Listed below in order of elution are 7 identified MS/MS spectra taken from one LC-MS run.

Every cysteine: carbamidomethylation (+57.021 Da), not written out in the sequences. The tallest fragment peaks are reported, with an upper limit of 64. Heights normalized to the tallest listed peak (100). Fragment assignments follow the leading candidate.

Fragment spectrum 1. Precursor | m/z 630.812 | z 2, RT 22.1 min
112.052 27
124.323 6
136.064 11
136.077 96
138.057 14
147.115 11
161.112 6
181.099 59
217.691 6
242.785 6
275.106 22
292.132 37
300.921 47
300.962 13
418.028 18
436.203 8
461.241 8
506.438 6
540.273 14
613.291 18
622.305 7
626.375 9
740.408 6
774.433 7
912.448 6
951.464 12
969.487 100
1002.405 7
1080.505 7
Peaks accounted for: 147.115 = y1 | 626.375 = y6 | 740.408 = y7 | 969.487 = y10 | 292.132 = b2 | 951.464 = y10-H2O | 540.273 = y11-H2O++ | 275.106 = b2-NH3 | 136.077 = imm(Y)
Matches:
1. YQGGDNAGHTIK - probable, 90%
Molecular formula: C53H81N17O19; Explained intensity: 52%; Measured neutral mass: 1259.609 Da; Residues whose order the peaks leave open: Y1-Q2, G3-D5, A7-I11

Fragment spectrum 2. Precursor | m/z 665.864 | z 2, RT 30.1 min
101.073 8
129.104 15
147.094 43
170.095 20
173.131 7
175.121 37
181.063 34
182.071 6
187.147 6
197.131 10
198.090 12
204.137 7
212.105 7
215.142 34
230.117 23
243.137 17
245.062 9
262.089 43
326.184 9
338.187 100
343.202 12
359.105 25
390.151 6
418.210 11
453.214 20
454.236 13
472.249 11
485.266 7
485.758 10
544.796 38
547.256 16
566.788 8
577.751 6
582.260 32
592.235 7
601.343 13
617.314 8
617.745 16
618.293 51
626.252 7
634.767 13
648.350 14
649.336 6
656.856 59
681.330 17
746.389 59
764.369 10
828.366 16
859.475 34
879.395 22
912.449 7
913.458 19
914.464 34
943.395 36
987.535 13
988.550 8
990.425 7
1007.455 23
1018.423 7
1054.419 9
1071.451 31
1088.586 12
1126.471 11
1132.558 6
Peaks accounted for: 175.121 = y1 | 418.210 = y3 | 547.256 = y4 | 618.293 = y5 | 746.389 = y6 | 859.475 = y7 | 987.535 = y8 | 1088.586 = y9 | 544.796 = y9++ | 601.343 = y10++ | 243.137 = b2 | 472.249 = b4 | 485.266 = y8-H2O++ | 485.758 = y8-NH3++ | 454.236 = b4-H2O | 215.142 = a2 | 656.856 = precursor-H2O++ | 343.202 = int. LTQ | 101.073 = imm(Q)
Matches:
1. ELTQLKAENER - secure, 99%
Molecular formula: C55H95N17O21; Explained intensity: 37%; Source protein: Cell cycle protein GpsB (gpsB, A0AAW9JY55); Protein's organism: Carnobacterium maltaromaticum; Measured neutral mass: 1329.713 Da; Residues whose order the peaks leave open: N9-E10
Likely also present: NM(ox)QDM(ox)VEDYR [z=2] - 262.089 = b2 | 338.187 = y2 | 390.151 = b3 | 453.214 = y3 | 582.260 = y4 | 681.330 = y5 | 828.366 = y6 | 943.395 = y7 | 1071.451 = y8

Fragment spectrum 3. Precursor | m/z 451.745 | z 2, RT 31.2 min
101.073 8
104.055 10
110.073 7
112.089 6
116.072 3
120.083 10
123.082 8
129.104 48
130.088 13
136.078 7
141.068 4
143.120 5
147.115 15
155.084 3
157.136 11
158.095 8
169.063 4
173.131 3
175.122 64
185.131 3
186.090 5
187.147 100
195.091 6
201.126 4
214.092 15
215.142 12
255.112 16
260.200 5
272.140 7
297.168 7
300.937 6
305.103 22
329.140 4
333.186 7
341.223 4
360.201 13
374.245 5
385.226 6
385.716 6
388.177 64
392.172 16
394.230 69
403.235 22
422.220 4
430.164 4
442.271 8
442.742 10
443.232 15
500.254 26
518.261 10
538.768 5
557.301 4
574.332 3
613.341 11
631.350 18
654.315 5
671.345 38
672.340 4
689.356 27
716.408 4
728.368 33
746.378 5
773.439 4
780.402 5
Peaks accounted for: 175.122 = y1 | 403.235 = y3 | 518.261 = y4 | 631.350 = y5 | 394.230 = y6++ | 272.140 = b2 | 385.226 = b3 | 500.254 = b4 | 613.341 = b5 | 728.368 = b6 | 158.095 = y1-NH3 | 385.716 = y6-NH3++ | 255.112 = b2-NH3 | 442.742 = precursor-H2O++ | 443.232 = precursor-NH3++ | 112.089 = imm(R-NH3)
Matches:
1. DRLDLDR - secure, 99%
Molecular formula: C36H63N13O14; Explained intensity: 36%; Source protein: L-serine dehydratase (sdaAA, A0AAW9K9X0); Protein's organism: Carnobacterium maltaromaticum; Measured neutral mass: 901.475 Da; Residues whose order the peaks leave open: none

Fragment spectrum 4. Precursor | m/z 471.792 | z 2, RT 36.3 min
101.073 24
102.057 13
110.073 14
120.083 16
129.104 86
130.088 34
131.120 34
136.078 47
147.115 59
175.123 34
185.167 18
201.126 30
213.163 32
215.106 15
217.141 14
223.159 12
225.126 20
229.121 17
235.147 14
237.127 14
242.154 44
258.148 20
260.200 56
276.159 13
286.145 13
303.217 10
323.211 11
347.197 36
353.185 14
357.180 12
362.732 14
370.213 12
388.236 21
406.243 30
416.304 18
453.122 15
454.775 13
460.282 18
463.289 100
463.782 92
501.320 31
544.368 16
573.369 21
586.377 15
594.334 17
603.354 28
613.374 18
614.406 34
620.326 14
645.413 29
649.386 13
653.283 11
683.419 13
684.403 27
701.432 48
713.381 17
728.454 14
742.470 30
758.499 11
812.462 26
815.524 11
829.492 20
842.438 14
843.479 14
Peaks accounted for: 147.115 = y1 | 276.159 = y2 | 347.197 = y3 | 460.282 = y4 | 573.369 = y5 | 701.432 = y6 | 829.492 = y7 | 242.154 = b2 | 370.213 = b3 | 129.104 = y1-H2O | 130.088 = y1-NH3 | 258.148 = y2-H2O | 683.419 = y6-H2O | 684.403 = y6-NH3 | 812.462 = y7-NH3 | 406.243 = y7-H2O++ | 225.126 = b2-NH3 | 353.185 = b3-NH3 | 101.073 = imm(Q) | 102.057 = imm(E)
Matches:
1. IQQLIAEK - secure, 99%
Molecular formula: C42H75N11O13; Explained intensity: 36%; Source protein: ATP-dependent helicase/nuclease subunit A (addA, A0AAW9JRN0); Protein's organism: Carnobacterium maltaromaticum; Measured neutral mass: 941.569 Da; Residues whose order the peaks leave open: none
Likely also present: VDAAVVNVR [z=2] - 175.123 = y1 | 215.106 = b2 | 286.145 = b3 | 357.180 = b4 | 388.236 = y3 | 586.377 = y5 | 728.454 = y7 | 843.479 = y8

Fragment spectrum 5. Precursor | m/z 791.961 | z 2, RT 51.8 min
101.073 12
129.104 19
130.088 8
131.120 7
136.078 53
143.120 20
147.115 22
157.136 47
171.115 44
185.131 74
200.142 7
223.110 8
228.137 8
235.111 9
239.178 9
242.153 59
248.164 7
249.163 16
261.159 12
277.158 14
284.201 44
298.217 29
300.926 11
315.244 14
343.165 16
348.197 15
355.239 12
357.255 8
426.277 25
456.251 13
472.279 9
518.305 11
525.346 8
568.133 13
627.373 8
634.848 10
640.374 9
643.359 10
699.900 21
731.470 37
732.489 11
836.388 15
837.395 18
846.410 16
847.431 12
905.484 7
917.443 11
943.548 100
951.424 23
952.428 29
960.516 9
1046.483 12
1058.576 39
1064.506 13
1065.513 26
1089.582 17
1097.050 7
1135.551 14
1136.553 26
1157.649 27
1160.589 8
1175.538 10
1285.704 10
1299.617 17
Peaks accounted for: 147.115 = y1 | 357.255 = y3 | 731.470 = y6 | 943.548 = y8 | 472.279 = y8++ | 1058.576 = y9 | 1157.649 = y10 | 1285.704 = y11 | 643.359 = y11++ | 699.900 = y12++ | 185.131 = b2 | 298.217 = b3 | 426.277 = b4 | 525.346 = b5 | 640.374 = b6 | 129.104 = y1-H2O | 130.088 = y1-NH3 | 634.848 = y11-NH3++ | 157.136 = a2 | 343.165 = int. QVD | 355.239 = int. LLQ | 456.251 = int. LQVD | 101.073 = imm(Q)
Matches:
1. ALLQVDPDFRAPLK - secure, 99%
Molecular formula: C73H119N19O20; Explained intensity: 45%; Source protein: Small ribosomal subunit protein uS9 (rpsI, A0AAW9JXT7); Protein's organism: Carnobacterium maltaromaticum; Measured neutral mass: 1581.907 Da; Residues whose order the peaks leave open: A1-L2, P7-D8, F9-A11, P12-L13

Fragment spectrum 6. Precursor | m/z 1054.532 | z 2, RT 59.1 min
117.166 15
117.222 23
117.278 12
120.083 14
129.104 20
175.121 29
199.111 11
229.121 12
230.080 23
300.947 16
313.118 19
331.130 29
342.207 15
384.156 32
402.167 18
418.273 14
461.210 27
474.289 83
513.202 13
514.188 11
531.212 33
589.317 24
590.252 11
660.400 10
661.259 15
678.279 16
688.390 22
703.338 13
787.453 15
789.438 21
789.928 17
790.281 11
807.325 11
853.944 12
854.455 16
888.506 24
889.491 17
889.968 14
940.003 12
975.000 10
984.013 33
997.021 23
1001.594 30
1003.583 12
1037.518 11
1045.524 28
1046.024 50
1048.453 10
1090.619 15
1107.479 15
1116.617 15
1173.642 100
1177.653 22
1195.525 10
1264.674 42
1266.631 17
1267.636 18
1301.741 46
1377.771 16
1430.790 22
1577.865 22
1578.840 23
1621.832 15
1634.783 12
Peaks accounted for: 175.121 = y1 | 474.289 = y3 | 589.317 = y4 | 688.390 = y5 | 787.453 = y6 | 888.506 = y7 | 1001.594 = y8 | 1116.617 = y9 | 1173.642 = y10 | 1301.741 = y11 | 1430.790 = y12 | 1577.865 = y13 | 789.438 = y13++ | 853.944 = y14++ | 940.003 = y16++ | 997.021 = y17++ | 230.080 = b2 | 331.130 = b3 | 402.167 = b4 | 531.212 = b5 | 678.279 = b6 | 807.325 = b7 | 1107.479 = b10 | 1634.783 = b15 | 313.118 = b3-H2O | 384.156 = b4-H2O | 513.202 = b5-H2O | 514.188 = b5-NH3 | 661.259 = b6-NH3 | 1045.524 = precursor-H2O++ | 1046.024 = precursor-NH3++ | 229.121 = int. DL | 120.083 = imm(F)
Matches:
1. DNTAEFEKGDLTVVDWLR - secure, 99%
Molecular formula: C93H142N24O32; Explained intensity: 62%; Source protein: ATP-binding cassette domain-containing protein (RAK27_02555, A0AAW9JV58); Protein's organism: Carnobacterium maltaromaticum; Measured neutral mass: 2107.049 Da; Residues whose order the peaks leave open: W16-L17

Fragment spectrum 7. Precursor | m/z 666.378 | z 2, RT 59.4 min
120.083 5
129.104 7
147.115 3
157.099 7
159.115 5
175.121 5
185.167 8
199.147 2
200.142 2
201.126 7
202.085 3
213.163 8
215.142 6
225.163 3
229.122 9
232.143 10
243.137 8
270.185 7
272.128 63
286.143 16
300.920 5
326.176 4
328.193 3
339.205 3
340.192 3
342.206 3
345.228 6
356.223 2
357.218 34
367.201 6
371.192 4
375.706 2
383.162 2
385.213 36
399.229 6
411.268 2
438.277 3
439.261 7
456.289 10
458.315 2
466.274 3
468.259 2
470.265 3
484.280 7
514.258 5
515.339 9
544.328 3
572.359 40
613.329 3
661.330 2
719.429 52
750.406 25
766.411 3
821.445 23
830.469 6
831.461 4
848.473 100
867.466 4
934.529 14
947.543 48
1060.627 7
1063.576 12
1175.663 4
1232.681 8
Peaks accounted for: 175.121 = y1 | 232.143 = y2 | 345.228 = y3 | 458.315 = y4 | 515.339 = y5 | 572.359 = y6 | 719.429 = y7 | 848.473 = y8 | 947.543 = y9 | 1060.627 = y10 | 1175.663 = y11 | 1232.681 = y12 | 157.099 = b2 | 272.128 = b3 | 385.213 = b4 | 484.280 = b5 | 613.329 = b6 | 830.469 = y8-H2O | 367.201 = b4-H2O | 466.274 = b5-H2O | 129.104 = a2 | 357.218 = a4 | 456.289 = a5 | 185.167 = int. LV-CO | 201.126 = int. DL-CO | 213.163 = int. LV | 229.122 = int. DL | 286.143 = int. GDL | 328.193 = int. DLV | 342.206 = int. LVE | 120.083 = imm(F)
Matches:
1. VGDLVEFGGLLGR - secure, 99%
Molecular formula: C60H98N16O18; Explained intensity: 74%; Source protein: UPF0210 protein RAK27_07590 (RAK27_07590, A0AAW9K5K6); Protein's organism: Carnobacterium maltaromaticum; Measured neutral mass: 1330.741 Da; Residues whose order the peaks leave open: none
Likely also present: GVIEIAPLAYMR [z=2] - 270.185 = b3 | 399.229 = b4 | 750.406 = y6 | 821.445 = y7 | 934.529 = y8 | 1063.576 = y9

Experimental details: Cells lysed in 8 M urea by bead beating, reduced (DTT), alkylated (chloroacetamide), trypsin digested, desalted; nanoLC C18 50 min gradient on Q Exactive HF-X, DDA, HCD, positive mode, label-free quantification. Peptides were generated by digestion with trypsin. Acquisition details: instrument Q Exactive HF-X, fragmentation HCD.